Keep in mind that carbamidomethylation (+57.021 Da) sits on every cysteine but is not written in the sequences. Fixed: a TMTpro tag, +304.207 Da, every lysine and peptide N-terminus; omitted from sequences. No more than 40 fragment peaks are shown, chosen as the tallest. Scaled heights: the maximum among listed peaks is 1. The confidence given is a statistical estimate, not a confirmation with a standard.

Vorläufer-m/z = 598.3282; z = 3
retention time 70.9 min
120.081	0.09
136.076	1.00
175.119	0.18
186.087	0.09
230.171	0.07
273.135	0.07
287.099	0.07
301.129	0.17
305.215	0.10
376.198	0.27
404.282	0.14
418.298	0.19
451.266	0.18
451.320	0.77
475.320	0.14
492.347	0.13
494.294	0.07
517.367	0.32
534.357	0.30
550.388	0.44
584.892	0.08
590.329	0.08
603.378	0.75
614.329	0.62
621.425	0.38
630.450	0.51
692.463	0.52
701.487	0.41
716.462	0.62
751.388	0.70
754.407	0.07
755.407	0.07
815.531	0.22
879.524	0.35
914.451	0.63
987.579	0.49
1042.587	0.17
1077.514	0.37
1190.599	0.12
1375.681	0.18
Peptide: IGQLYYHYYLR
Estimated confidence: 99%
Molecular formula: C81[13C]7H126N18[15N]2O20 | Calculated monoisotopic mass: 1791.9633 Da | Matched intensity: 58% | Bonds covered: 9 of 10 | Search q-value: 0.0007
What each peak is:
y1 175.119
y3 451.266
y4 614.329
y5 751.388
y5^2+ 376.198
y6 914.451
y7 1077.514
y8 1190.599
y10 1375.681
b1 418.298
b2 475.320
b3 603.378
b4 716.462
b5 879.524
b6 1042.587
b7^2+ 590.329
internal GQ 186.087
internal YH-28 273.135
internal YH 301.129
immonium Y 136.076
whole tag 305.215

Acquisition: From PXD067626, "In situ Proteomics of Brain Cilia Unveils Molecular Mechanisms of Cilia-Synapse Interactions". The sample was obtained from Mus musculus. Sample conditions: extract: streptavidin-enriched biotinylated proteins; fraction: fraction 11. Protease for the digest: trypsin. Fragmentation was done with HCD.